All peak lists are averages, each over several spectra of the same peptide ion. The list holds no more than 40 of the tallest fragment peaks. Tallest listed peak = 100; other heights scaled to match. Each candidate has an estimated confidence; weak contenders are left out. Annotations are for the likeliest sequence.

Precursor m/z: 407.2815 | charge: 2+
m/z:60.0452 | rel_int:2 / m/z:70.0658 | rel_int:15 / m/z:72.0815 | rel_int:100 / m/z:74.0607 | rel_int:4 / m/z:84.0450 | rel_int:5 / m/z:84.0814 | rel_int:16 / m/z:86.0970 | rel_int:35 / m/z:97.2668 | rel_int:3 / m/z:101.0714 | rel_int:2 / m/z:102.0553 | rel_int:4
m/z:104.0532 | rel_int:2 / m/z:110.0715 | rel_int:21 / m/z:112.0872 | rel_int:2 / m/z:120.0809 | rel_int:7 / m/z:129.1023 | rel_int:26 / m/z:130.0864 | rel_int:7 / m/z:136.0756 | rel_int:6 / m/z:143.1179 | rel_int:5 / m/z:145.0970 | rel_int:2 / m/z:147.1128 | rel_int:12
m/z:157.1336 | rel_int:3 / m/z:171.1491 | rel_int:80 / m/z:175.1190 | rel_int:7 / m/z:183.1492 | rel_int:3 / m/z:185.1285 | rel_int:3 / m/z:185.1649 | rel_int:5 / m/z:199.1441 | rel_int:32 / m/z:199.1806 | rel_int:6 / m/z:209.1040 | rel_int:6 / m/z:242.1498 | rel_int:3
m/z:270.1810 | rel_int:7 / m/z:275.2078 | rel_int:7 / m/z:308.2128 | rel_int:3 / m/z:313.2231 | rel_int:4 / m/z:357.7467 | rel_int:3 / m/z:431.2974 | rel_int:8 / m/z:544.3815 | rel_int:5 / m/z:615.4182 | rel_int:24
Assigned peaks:
72.0815	V immonium
84.0814	K-NH3 immonium
86.0970	L/I immonium
129.1023	y1-H2O
130.0864	y1-NH3
147.1128	y1
157.1336	internal AL-CO
171.1491	a2
185.1285	internal AL
199.1441	b2
242.1498	internal ALG
270.1810	b3
275.2078	y2
308.2128	y6++
357.7467	y7++
431.2974	y4
544.3815	y5
615.4182	y6
Match: VVALGVKK, probability 99%
Modifications: none | Chemical formula: C38H72N10O9 | Matched intensity: 77% | Bond coverage: 6 of 7 | Organism: Escherichia coli | Residues the ladder does not order: G5-V6

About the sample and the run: Organism: Escherichia coli. MS/MS fragmentation: HCD.